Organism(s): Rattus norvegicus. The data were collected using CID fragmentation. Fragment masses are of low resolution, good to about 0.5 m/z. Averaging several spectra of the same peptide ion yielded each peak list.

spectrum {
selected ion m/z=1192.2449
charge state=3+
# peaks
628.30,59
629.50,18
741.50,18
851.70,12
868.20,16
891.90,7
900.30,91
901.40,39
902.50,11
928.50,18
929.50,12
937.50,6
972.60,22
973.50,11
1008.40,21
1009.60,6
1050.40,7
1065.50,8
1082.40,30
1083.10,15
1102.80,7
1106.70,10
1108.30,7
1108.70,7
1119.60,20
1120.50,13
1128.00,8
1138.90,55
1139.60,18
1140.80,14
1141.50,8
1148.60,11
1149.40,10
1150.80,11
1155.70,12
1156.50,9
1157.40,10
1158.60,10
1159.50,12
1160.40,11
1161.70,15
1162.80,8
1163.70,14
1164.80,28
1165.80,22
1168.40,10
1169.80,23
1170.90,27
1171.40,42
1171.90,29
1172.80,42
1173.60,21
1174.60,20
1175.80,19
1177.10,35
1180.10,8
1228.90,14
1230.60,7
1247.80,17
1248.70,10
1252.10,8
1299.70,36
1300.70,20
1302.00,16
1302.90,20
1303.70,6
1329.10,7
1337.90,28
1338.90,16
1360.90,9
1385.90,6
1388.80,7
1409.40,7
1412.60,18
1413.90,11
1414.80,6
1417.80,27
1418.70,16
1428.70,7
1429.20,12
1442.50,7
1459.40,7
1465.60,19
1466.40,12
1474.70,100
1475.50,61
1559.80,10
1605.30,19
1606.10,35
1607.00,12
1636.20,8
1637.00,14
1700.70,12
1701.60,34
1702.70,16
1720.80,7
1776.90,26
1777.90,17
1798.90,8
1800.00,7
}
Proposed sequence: DHLPPPGEETLILM[Oxidation]C[Carbamidomethyl]GPPPM[Oxidation]IQFAC[Carbamidomethyl]LPNLER, secure, 99%
Mods: oxidation on M14, carbamidomethylation on C15, oxidation on M20 and carbamidomethylation on C25
Species: Rattus norvegicus
Order not shown by the fragments: D1-L3, P4-T10, C15-G16, P18-M20, F23-A24, P27-L29
Labelled peaks: 628.30 y5 | 741.50 y6 | 851.70 y14++ or b15-H2O++ | 900.30 y15++ | 928.50 y16++ or b17-H2O++ | 937.50 b17++ | 972.60 y8 or b9 | 1008.40 y17++ | 1082.40 y18++ | 1108.30 b20++ | 1119.60 y9 | 1120.50 y9 isotope | 1138.90 y19++ | 1155.70 b21-H2O++ | 1164.80 b21++ | 1228.90 b22++ | 1230.60 y10-NH3 | 1247.80 y10 | 1248.70 y10 isotope | 1252.10 y21++ | 1299.70 b12 | 1300.70 b12 isotope | 1302.00 y22++ or b23++ | 1337.90 b24++ | 1360.90 y11 | 1412.60 b13 | 1417.80 b25++ | 1559.80 b14 | 1605.30 y28++ | 1636.20 b29++ | 1700.70 b30++ | 1776.90 b16 | 1777.90 b16 isotope | 1798.90 y15 | 1800.00 y15 isotope